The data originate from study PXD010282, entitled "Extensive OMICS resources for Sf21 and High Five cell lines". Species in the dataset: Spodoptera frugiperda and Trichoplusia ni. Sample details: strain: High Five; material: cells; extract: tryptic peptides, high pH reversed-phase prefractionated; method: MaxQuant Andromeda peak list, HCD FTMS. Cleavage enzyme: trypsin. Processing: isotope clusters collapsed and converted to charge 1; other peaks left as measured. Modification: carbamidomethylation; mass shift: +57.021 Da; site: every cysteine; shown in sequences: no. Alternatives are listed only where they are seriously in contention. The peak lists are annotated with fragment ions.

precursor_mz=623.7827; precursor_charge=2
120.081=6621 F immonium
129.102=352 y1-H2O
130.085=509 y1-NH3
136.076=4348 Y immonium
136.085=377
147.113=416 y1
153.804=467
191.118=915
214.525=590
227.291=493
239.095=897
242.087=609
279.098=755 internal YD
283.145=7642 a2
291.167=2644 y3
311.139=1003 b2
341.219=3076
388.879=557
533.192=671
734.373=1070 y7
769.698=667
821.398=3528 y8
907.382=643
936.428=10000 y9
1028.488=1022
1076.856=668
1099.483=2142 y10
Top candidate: FYDSSENISGK
Probability correct: 99%
Elemental formula: C54H79N13O21
Theoretical neutral mass: 1245.5513 Da
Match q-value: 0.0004
Neutral mass: 1245.551 Da